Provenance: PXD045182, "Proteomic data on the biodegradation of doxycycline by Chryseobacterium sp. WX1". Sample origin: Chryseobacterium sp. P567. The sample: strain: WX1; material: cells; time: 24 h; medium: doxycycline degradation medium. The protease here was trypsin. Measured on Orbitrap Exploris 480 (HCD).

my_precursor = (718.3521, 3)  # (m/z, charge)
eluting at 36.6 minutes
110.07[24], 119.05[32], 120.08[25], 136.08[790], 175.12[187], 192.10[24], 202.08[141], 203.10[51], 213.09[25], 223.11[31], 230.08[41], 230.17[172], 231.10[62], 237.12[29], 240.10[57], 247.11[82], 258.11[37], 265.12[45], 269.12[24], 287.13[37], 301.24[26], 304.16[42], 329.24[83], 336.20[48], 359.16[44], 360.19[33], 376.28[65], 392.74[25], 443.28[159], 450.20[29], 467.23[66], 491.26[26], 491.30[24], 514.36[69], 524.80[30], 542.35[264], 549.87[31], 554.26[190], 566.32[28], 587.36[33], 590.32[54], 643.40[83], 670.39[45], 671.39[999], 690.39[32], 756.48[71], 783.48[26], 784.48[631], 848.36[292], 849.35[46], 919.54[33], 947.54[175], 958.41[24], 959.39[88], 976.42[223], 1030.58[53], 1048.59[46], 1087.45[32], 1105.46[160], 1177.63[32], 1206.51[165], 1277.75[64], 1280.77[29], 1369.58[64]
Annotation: {"Y immonium": 136.08, "y1": 175.12, "int TE-CO": 203.10, "int TE-H2O": 213.09, "cleaved tag": 230.17, "int TE": 231.10, "int YT-CO": 237.12, "int EQ-H2O": 240.10, "int YT-H2O": 247.11, "int EQ": 258.11, "int YT": 265.12, "y2-NH3": 287.13, "a1": 301.24, "y2": 304.16, "b1": 329.24, "int TEQ": 359.16, "b2": 443.28, "y3-NH3": 450.20, "y3": 467.23, "a3": 514.36, "b3": 542.35, "y4": 554.26, "a4": 643.40, "b4": 671.39, "a5": 756.48, "b5": 784.48, "y6": 848.36, "a6": 919.54, "b6": 947.54, "y7-H2O": 958.41, "y7-NH3": 959.39, "y7": 976.42, "b7-H2O": 1030.58, "b7": 1048.59, "y8-H2O": 1087.45, "y8": 1105.46, "b8": 1177.63, "y9": 1206.51, "y10": 1369.58}
Possible identities:
#1 (+229.16)-VNVEIYTEQMYSYER 0.99
Error: -0.2 ppm
Measured neutral mass: 2152.034 Da
Order not shown by the fragments: M10-Y11